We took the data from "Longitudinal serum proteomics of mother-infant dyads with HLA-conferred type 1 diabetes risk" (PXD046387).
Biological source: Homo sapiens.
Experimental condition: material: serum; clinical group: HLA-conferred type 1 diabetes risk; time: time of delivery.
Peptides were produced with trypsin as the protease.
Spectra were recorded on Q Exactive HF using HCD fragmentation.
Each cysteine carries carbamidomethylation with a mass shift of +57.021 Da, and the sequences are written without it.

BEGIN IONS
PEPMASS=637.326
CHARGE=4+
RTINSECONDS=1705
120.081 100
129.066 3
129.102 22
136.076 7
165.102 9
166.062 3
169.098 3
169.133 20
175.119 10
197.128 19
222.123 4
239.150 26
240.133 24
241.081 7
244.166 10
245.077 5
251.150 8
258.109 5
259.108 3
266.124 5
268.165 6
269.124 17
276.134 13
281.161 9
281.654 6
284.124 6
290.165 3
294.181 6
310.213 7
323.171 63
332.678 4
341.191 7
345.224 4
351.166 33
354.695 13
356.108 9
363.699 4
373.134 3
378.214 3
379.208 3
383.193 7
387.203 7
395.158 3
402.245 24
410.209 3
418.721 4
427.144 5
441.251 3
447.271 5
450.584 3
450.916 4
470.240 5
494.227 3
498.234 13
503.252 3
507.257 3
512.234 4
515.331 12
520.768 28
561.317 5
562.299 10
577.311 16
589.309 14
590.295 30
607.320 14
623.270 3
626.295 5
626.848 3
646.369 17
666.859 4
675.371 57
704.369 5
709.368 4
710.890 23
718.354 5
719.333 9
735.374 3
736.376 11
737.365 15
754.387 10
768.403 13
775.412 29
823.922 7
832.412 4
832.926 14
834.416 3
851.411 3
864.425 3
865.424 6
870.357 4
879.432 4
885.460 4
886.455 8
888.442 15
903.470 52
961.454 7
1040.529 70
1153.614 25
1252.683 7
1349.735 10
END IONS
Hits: {"QKPD(-h2o)GVFQEDAPVIHQEMIGGLR": "80%"}
Observed mass: 2545.275 Da
Peaks accounted for: 120.081 [b2-H2O++], 169.098 [b3-NH3++], 169.133 [int. PV-CO], 175.119 [y1], 197.128 [int. PV], 239.150 [b2-H2O], 240.133 [b2-NH3], 245.077 [int. ED], 251.150 [int. IH], 258.109 [int. QE], 266.124 [int. HQ], 268.165 [int. APV], 276.134 [int. FQ], 284.124 [int. DAP], 310.213 [int. PVI], 323.171 [int. KPD(-h2o)], 345.224 [y3], 351.166 [int. PD(-h2o)GV], 373.134 [int. QED], 379.208 [y7-H2O++], 383.193 [int. DAPV], 402.245 [y4], 447.271 [int. PVIH], 450.584 [y12+++], 450.916 [y12+++ isotope], 498.234 [int. PD(-h2o)GVF], 515.331 [y5], 520.768 [y9++], 577.311 [y10++], 589.309 [b6-H2O], 590.295 [b6-NH3], 607.320 [b6], 626.295 [int. PD(-h2o)GVFQ], 626.848 [y11++], 646.369 [y6], 666.859 [y12-NH3++], 675.371 [y12++], 704.369 [int. PVIHQE], 710.890 [y13++], 736.376 [b7-H2O], 737.365 [b7-NH3], 754.387 [b7], 768.403 [y14++], 775.412 [y7], 823.922 [y15-H2O++], 832.926 [y15++], 865.424 [b8-NH3], 885.460 [y8-H2O], 888.442 [y16-NH3++], 903.470 [y8], 1040.529 [y9], 1153.614 [y10], 1252.683 [y11], 1349.735 [y12]